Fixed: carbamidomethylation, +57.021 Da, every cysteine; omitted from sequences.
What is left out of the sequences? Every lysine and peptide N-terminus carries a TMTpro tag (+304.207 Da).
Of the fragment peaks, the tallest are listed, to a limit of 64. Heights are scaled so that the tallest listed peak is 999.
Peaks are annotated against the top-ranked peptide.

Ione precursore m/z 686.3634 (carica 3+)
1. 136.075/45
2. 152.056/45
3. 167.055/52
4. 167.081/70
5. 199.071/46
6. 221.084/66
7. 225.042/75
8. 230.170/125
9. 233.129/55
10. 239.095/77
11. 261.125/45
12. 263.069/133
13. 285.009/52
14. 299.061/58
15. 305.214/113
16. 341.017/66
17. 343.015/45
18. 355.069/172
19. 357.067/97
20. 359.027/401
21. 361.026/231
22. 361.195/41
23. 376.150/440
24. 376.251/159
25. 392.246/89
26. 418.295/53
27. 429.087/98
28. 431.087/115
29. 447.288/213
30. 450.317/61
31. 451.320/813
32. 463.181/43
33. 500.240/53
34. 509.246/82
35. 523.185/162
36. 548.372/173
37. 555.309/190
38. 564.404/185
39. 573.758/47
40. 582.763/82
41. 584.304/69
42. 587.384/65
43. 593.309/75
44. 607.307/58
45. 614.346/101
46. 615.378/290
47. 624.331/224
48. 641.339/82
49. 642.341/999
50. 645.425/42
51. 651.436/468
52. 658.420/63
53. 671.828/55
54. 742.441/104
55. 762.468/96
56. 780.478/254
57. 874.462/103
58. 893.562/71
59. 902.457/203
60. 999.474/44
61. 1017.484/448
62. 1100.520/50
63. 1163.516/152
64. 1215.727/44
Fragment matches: 451.320 y1, 564.404 y2, 651.436 y3, 780.478 y4, 893.562 y5, 447.288 y5^2, 392.246 b1, 555.309 b2, 642.341 b3, 902.457 b5, 1017.484 b6, 762.468 y4-H2O, 624.331 b3-H2O, 999.474 b6-H2O, 1100.520 b7-CH4SO, 614.346 a3, 874.462 a5, 233.129 int PY-CO, 261.125 int PY, 263.069 int DM[Oxidation], 376.150 int PYD, 463.181 int SPYD, 523.185 int PYDM[Oxidation], 136.075 imm. Y, 305.214 whole tag
First choice: SYSPYDM[Oxidation]LESIK (0.99)
Modified residues: oxidation on M7
Molecular formula: C80[13C]14H147N15[15N]4O29S
Calculated mass: 2056.0684 Da
Mass error: -0.0 ppm
Intensity explained: 60%
Cleavages seen: 10 of 11
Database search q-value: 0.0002
Protein: Annexin A2 (Anxa2, P07356)
Position in protein: 234-245
Species: Mus musculus
Measured neutral mass: 2056.068 Da

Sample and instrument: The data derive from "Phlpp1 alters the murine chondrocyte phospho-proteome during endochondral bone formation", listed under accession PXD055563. The sample is from Mus musculus. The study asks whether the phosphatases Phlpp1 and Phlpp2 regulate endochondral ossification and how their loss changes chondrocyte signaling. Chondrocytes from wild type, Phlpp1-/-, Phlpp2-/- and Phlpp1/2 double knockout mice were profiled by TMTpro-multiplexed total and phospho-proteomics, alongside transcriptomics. The sample: material: chondrocytes; extract: phosphopeptide enriched (Fe-NTA); fraction: 03. Enzyme: trypsin. The peptides were measured on Orbitrap Fusion Lumos.